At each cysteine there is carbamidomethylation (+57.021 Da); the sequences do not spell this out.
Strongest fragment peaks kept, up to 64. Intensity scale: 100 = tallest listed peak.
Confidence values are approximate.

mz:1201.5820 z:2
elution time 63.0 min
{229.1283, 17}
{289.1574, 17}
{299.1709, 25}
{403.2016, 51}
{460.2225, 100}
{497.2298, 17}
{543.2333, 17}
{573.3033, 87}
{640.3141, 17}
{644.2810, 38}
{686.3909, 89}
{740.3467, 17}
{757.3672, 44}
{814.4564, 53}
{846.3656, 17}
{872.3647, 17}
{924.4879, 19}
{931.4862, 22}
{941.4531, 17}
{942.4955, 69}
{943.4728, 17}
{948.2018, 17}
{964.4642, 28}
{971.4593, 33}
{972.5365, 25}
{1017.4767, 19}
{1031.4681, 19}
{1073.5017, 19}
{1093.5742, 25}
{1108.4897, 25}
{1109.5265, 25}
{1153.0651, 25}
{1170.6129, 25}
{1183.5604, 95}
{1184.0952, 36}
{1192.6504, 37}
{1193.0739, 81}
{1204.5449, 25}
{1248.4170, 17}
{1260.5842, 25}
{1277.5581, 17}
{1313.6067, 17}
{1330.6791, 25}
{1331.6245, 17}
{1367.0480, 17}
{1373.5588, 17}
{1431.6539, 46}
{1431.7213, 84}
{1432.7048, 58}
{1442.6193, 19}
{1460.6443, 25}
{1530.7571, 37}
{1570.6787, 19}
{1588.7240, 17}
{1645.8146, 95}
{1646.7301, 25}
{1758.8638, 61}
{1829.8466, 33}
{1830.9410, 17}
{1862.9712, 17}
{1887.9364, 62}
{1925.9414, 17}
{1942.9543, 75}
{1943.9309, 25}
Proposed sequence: DTLGQEIN[Deamidated]VTCEVQQLLGNNR - 0.98
Calculated monoisotopic mass: 2401.1544 Da
Precursor error: -2.0 ppm
Matched intensity: 59%
Bonds covered: 13 of 20
Protein match: ATP synthase subunit beta, chloroplastic (atpB, P19366)
Location: 53-73
Neutral mass: 2401.149 Da
Order taken from the database: D1-Q5, T10-C11, E12-V13, N20-R21
Peak assignments:
289.16 → y2
299.17 → internal LGQ
403.20 → y3
460.22 → y4
497.23 → b5-H2O
573.30 → y5
644.28 → b6
686.39 → y6
740.35 → b7-NH3
757.37 → b7
814.46 → y7
942.50 → y8
971.46 → b9
1170.61 → y10
1193.07 → precursor-NH3++
1313.61 → y11-NH3
1431.72 → y12
1442.62 → b13-H2O
1460.64 → b13
1530.76 → y13
1570.68 → b14-H2O
1588.72 → b14
1645.81 → y14
1758.86 → y15
1829.85 → b16
1887.94 → y16
1925.94 → b17-NH3
1942.95 → b17

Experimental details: The sample under study is from Arabidopsis thaliana. The peptides come from proteins digested with trypsin. The mass spectrometer was TripleTOF 5600.